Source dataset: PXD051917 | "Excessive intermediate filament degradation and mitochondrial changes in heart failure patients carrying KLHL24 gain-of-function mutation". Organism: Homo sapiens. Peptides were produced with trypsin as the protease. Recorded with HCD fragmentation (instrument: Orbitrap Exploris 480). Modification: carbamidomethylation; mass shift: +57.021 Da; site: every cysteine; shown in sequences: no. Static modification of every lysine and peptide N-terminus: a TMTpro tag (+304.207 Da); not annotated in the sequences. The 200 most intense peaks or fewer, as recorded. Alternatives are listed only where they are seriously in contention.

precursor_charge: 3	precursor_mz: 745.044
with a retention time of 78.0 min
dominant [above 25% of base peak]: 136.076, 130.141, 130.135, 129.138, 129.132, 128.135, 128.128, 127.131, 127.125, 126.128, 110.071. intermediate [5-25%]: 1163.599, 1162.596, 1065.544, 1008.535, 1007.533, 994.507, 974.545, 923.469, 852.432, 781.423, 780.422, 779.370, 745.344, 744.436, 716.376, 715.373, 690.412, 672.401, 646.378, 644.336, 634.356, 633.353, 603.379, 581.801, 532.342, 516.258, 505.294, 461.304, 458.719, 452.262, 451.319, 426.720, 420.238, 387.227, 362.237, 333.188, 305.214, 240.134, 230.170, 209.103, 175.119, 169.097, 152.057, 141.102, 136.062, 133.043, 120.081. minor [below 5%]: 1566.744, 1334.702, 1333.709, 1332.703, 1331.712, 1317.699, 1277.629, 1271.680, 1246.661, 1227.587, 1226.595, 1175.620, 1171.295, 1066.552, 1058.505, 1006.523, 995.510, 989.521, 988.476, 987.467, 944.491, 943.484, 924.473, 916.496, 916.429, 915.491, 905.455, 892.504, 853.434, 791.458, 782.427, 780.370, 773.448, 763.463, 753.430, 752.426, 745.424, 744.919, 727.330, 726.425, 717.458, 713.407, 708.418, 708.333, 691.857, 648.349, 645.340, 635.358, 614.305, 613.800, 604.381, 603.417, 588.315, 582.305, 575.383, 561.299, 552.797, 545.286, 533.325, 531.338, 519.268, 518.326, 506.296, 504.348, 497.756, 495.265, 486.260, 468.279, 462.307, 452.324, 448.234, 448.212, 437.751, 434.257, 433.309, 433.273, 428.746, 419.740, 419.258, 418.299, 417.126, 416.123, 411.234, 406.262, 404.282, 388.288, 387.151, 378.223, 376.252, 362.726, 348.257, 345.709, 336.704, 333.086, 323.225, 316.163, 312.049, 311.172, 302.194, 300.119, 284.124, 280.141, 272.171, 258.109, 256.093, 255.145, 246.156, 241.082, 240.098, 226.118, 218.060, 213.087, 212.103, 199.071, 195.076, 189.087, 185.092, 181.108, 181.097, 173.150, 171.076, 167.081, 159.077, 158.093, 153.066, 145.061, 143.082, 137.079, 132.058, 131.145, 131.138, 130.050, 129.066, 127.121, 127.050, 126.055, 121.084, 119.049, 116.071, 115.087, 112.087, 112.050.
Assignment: GVAASTTDPAAAHAM(ox)LDSAR
Confidence: confident, 99%
PTMs: oxidation on M15 | Elemental formula: C86[13C]7H154N26[15N]2O33S | Calculated monoisotopic mass: 2232.1129 Da | Matched intensity: 68% | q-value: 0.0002 | Protein: Talin-2 (TLN2, Q9Y4G6) | Protein's organism: Homo sapiens | Precursor neutral mass: 2232.110 Da | Residues whose order the peaks leave open: P9-A10
Matched peaks: {"175.119": "y1", "246.156": "y2", "333.188": "y3", "448.212": "y4", "561.299": "y5", "708.333": "y6", "779.370": "y7", "916.429": "y8", "458.719": "y8++", "987.467": "y9", "1058.505": "y10", "1226.595": "y12", "613.800": "y12++", "362.237": "b1", "461.304": "b2", "532.342": "b3", "603.379": "b4", "690.412": "b5", "791.458": "b6", "892.504": "b7", "1007.533": "b8", "1175.620": "b10", "1246.661": "b11", "1317.699": "b12", "158.093": "y1-NH3", "316.163": "y3-NH3", "644.336": "y6-CH4SO", "715.373": "y7-CH4SO", "852.432": "y8-CH4SO", "426.720": "y8-CH4SO++", "923.469": "y9-CH4SO", "994.507": "y10-CH4SO", "1065.544": "y11-CH4SO", "1162.596": "y12-CH4SO", "581.801": "y12-CH4SO++", "1277.629": "y13-CH4SO", "1566.744": "y16-CH4SO", "672.401": "b5-H2O", "773.448": "b6-H2O", "989.521": "b8-H2O", "433.309": "a2", "504.348": "a3", "575.383": "a4", "763.463": "a6", "240.134": "internal PAA", "280.141": "internal AAH", "284.124": "internal DPA", "311.172": "internal PAAA", "519.268": "internal PAAAHA", "110.071": "immonium H", "112.087": "immonium R-NH3", "305.214": "cleaved tag", "126.128": "reporter ion", "127.121": "reporter ion", "127.125": "reporter ion", "127.131": "reporter ion", "128.128": "reporter ion", "128.135": "reporter ion", "129.132": "reporter ion", "129.138": "reporter ion", "130.135": "reporter ion", "130.141": "reporter ion", "131.138": "reporter ion", "131.145": "reporter ion", "462.307": "b2 13C", "582.305": "y12-CH4SO++ 13C", "604.381": "b4 13C", "614.305": "y12++ 13C", "645.340": "y6-CH4SO 13C", "716.376": "y7-CH4SO 13C", "780.370": "y7 13C", "853.434": "y8-CH4SO 13C", "924.473": "y9-CH4SO 13C", "988.476": "y9 13C", "995.510": "y10-CH4SO 13C", "1008.535": "b8 13C", "1066.552": "y11-CH4SO 13C", "1163.599": "y12-CH4SO 13C"}